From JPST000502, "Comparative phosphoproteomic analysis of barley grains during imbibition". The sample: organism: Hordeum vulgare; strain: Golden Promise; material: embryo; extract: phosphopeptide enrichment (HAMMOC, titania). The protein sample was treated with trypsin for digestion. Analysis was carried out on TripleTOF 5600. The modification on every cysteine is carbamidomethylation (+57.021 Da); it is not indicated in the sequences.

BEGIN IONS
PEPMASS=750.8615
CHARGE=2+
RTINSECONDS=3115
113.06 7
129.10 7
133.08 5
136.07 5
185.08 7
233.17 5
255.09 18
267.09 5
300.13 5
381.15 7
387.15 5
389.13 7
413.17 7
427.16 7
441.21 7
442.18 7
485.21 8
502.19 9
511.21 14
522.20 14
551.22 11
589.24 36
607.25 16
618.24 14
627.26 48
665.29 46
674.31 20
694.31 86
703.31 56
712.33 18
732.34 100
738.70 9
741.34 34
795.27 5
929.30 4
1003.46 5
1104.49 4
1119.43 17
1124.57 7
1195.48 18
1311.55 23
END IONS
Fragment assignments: none
Ranking: unassigned